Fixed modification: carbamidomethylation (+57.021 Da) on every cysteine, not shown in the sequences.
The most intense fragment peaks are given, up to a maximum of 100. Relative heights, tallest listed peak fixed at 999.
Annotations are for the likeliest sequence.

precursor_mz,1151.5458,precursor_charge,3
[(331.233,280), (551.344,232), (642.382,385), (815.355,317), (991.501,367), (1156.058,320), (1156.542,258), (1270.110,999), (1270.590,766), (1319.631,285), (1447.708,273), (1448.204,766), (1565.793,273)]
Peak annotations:
- y3 +ALK, 331.233
- y6 +PVD, 642.382
- y9 +GEY, 991.501
- y22++, 1156.058
- y24++ +LD, 1270.110
- y25++ +V, 1319.631
- y28++ +ANA, 1447.708
- b9, 815.355
- b14, 1270.590
- y28++ isotope, 1448.204
Peptide call: AEGSDVANAVLDGADCVMLSGETAKGEYPVDALK, 60%

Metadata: The sample under study is from Caenorhabditis elegans. Experimental condition: material: whole animals, neuronal proteins labelled by TurboID; genotype: pkc-1(nj3) loss of function; pan-neuronal TurboID; time: young adult; extract: streptavidin-enriched proteins, total peptides. Digestion was done with trypsin. Setup: Q Exactive HF, HCD.